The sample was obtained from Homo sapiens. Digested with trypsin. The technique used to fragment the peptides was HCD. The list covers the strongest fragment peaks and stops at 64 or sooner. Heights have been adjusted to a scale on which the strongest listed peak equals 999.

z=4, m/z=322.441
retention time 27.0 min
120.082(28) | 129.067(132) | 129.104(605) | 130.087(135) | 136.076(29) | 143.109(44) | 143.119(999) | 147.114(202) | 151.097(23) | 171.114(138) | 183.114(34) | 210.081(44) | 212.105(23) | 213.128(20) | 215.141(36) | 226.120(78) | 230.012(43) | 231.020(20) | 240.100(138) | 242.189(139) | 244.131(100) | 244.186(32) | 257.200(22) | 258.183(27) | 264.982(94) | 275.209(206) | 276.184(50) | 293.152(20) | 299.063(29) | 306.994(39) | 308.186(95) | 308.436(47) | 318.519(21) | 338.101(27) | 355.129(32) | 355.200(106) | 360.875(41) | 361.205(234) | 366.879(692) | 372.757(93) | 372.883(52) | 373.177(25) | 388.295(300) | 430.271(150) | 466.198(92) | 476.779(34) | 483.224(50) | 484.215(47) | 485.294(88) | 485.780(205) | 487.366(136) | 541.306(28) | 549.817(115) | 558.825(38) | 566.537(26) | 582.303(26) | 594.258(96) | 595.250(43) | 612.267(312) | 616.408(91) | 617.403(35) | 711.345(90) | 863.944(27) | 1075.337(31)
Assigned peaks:
  147.11 y1
  275.21 y2
  388.30 y3
  487.37 y4
  244.19 y4++
  616.41 y5
  372.76 y6++
  430.27 y7++
  558.83 y9++
  372.88 y9+++
  308.19 y10++++
  171.11 b2
  129.10 y1-H2O
  130.09 y1-NH3
  257.20 y2-H2O
  258.18 y2-NH3
  485.29 y8-H2O++
  485.78 y8-NH3++
  549.82 y9-H2O++
  143.12 a2
  242.19 internal-LK
  244.13 internal-DK
  373.18 internal-DKE
  308.44 y10++++ M+1
Likeliest peptide: GLEQDKEVLKK
P(correct): 99%
Modified residues: none
Calculated mass: 1285.7242 Da
Explained intensity: 57%
Protein match: Pericentrin (PCNT, O95613)
Location: 1594-1604
Organism: Homo sapiens